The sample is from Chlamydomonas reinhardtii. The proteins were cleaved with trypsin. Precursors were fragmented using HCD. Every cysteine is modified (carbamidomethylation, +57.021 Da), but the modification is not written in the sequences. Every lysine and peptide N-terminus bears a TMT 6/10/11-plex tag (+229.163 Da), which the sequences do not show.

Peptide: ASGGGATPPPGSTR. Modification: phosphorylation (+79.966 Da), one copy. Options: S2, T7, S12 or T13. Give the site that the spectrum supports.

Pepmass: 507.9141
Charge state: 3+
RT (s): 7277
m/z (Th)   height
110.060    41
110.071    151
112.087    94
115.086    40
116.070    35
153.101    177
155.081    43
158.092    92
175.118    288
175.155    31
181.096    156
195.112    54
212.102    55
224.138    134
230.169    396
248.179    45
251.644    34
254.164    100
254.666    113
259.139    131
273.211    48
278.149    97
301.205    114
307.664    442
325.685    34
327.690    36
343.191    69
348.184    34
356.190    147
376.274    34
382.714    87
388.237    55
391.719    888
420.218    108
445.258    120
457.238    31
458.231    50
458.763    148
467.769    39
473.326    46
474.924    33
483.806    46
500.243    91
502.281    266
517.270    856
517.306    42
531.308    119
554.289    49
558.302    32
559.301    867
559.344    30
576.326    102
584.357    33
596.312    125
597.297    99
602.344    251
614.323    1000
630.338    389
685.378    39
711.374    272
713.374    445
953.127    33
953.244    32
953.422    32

The site is T7, that is, ASGGGAT[Phospho]PPPGSTR. T7, not S2, is consistent with b4 at 502.281, b5 at 559.301 and b6 at 630.338. The modification must be on T7, not on S12, to fit y6++ at 307.664, y5 at 517.270 and y6 at 614.323. A modification at T7 accounts for y6++ at 307.664, y5 at 517.270 and y6 at 614.323, whereas one at T13 does not.

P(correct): 99%
Annotated peaks: {"614.32": "y6", "559.30": "b5", "517.27": "y5", "713.37": "b7-H3PO4", "307.66": "y6++", "230.17": "cleaved tag", "630.34": "b6", "175.12": "y1", "711.37": "y7", "502.28": "b4", "602.34": "a6", "356.19": "y7++", "259.14": "y5++", "596.31": "y6-H2O", "445.26": "b3", "531.31": "a5", "301.21": "b1", "420.22": "y4", "597.30": "y6-NH3", "112.09": "imm R-NH3", "158.09": "y1-NH3", "500.24": "y5-NH3", "388.24": "b2", "195.11": "internal PP", "273.21": "a1", "155.08": "internal PG"}